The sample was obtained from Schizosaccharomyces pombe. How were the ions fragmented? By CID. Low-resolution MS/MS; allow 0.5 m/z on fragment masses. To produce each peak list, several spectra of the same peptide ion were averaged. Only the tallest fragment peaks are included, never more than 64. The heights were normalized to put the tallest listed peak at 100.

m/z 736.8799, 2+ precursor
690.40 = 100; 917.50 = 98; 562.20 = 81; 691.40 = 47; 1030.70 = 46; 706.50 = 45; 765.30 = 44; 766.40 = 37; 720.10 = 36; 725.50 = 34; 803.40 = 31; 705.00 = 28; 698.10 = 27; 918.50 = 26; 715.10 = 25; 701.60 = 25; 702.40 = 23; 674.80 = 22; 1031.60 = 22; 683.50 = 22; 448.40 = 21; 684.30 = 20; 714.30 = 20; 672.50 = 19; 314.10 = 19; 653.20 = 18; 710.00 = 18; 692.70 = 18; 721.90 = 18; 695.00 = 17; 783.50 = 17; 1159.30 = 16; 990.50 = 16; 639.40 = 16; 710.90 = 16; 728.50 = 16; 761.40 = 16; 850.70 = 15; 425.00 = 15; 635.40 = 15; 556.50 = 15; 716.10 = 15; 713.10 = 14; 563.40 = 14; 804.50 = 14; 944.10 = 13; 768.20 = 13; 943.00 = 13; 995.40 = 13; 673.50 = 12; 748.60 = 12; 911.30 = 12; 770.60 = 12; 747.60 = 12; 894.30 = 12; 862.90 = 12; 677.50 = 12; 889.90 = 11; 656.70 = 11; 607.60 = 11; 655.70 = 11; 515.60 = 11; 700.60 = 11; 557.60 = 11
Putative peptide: ELAELNIQNC(+57.02)LR (confidence 0.99)
PTMs: carbamidomethylation on C10 | Elemental formula: C61H105N19O21S | Intensity explained: 38% | Backbone bonds with an ion: 7 of 11 | Residues whose order the peaks leave open: E1-A3, C10-R12
Matched peaks: y3 448.40, y4 562.20, y5 690.40, y6 803.40, y7 917.50, y8 1030.70, b3 314.10, b5 556.50, b7 783.50, y11^2 or y5-H2O 672.50, y5 iso1 691.40, y6 iso1 804.50, y7 iso1 918.50, y8 iso1 1031.60